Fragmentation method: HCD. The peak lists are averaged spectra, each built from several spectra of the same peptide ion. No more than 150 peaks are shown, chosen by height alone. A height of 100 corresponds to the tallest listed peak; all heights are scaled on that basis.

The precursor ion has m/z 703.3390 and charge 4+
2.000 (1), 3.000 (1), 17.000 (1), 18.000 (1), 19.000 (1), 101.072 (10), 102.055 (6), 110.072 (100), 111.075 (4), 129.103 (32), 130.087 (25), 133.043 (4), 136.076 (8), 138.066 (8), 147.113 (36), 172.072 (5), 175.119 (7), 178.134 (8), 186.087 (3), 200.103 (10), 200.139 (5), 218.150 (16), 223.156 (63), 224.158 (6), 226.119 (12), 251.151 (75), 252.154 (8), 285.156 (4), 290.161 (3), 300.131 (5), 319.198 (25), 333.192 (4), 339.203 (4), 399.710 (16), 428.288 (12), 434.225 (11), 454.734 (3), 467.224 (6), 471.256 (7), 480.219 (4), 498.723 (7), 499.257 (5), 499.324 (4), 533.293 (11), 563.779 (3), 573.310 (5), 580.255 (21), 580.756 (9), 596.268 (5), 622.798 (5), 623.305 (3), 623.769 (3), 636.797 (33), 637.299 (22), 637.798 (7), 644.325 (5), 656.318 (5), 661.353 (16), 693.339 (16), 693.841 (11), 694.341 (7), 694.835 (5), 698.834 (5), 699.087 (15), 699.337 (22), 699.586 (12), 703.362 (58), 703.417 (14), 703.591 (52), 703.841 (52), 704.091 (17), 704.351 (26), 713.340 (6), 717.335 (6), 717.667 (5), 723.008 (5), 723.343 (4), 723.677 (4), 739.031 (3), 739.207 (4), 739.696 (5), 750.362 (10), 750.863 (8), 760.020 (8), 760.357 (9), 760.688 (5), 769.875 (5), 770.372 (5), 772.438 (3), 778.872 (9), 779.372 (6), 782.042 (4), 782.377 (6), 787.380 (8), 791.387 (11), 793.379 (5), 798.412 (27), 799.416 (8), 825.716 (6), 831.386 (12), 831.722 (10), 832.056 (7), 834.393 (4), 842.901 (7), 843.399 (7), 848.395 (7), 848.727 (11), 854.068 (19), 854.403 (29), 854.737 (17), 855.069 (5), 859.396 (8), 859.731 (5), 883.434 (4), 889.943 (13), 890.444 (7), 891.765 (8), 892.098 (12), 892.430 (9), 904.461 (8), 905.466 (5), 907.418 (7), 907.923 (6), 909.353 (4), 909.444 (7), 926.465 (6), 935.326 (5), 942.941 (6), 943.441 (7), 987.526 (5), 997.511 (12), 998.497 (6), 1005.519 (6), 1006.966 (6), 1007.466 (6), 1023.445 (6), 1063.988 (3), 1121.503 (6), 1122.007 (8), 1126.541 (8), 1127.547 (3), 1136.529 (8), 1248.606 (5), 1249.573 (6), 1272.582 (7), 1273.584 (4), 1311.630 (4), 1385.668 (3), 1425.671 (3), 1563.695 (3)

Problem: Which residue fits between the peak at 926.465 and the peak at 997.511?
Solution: The gap equals 71.046 and corresponds to alanine (A), which has a residue mass of 71.037.

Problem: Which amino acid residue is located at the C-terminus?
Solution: Lysine, written K.

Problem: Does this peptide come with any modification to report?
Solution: No, nothing to report.

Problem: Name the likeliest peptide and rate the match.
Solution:
  HLTDEERDYIINGQEAQHQVDTAK: 99%

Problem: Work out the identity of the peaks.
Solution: 101.072 is imm(Q) | 102.055 is imm(E) | 110.072 is imm(H) | 111.075 is imm(H) iso1 | 129.103 is y1-18 | 130.087 is y1-17 | 136.076 is imm(Y) | 147.113 is y1 | 172.072 is int(NG) | 186.087 is int(GQ) | 200.103 is int(AQ) | 200.139 is y2-18 | 218.150 is y2 | 223.156 is a2 | 224.158 is a2 iso1 | 251.151 is b2 | 252.154 is b2 iso1 | 285.156 is int(ING) | 300.131 is int(NGQ) | 319.198 is y3 | 399.710 is y7(2+) | 434.225 is y4 | 454.734 is y8-18(2+) | 467.224 is b4 | 480.219 is int(HQVD) | 498.723 is b8(2+) | 499.257 is y9(2+) | 533.293 is y5 | 563.779 is y10(2+) | 580.255 is b9(2+) | 580.756 is b9(2+) iso1 | 596.268 is b5 | 636.797 is b10(2+) | 637.299 is b10(2+) iso1 | 637.798 is b10(2+) iso2 | 644.325 is y6-17 | 656.318 is y12(2+) | 661.353 is y6 | 693.339 is b11(2+) | 693.841 is b11(2+) iso1 | 694.341 is b11(2+) iso2 | 694.835 is b11(2+) iso3 | 698.834 is p-18(4+) | 699.087 is p-17(4+) | 699.337 is p-17(4+) iso1 | 699.586 is p-17(4+) iso2 | 713.340 is y13(2+) | 717.335 is b18(3+) | 717.667 is b18(3+) iso1 | 739.031 is y19(3+) | 750.362 is b12(2+) | 750.863 is b12(2+) iso1 | 760.020 is b19(3+) | 760.357 is b19(3+) iso1 | 760.688 is b19(3+) iso2 | 769.875 is y14(2+) | 770.372 is y14(2+) iso1 | 778.872 is b13(2+) | 779.372 is b13(2+) iso1 | 782.042 is y20(3+) | 782.377 is y20(3+) iso1 | 798.412 is y7 | 799.416 is y7 iso1 | 831.386 is b21(3+) | 831.722 is b21(3+) iso1 | 832.056 is b21(3+) iso2 | 834.393 is b14-17(2+) | 842.901 is b14(2+) | 843.399 is b14(2+) iso1 | 854.068 is y22(3+) | 854.403 is y22(3+) iso1 | 854.737 is y22(3+) iso2 | 855.069 is y22(3+) iso3 | 891.765 is y23(3+) | 892.098 is y23(3+) iso1 | 892.430 is y23(3+) iso2 | 907.418 is b15(2+) | 907.923 is b15(2+) iso1 | 909.444 is y8-17 | 926.465 is y8 | 942.941 is b16(2+) | 943.441 is b16(2+) iso1 | 997.511 is y9 | 1006.966 is b17(2+) | 1007.466 is b17(2+) iso1 | 1126.541 is y10 | 1127.547 is y10 iso1 | 1272.582 is b10 | 1273.584 is b10 iso1 | 1311.630 is y12 | 1385.668 is b11 | 1425.671 is y13

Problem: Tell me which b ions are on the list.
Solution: b2, b4, b5, b8, b9, b10, b11, b12, b13, b14, b15, b16, b17, b18, b19 and b21.

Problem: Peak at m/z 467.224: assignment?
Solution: The peak at m/z 467.224 belongs to b4, i.e. the first 4 residues (HLTD), charge 1+.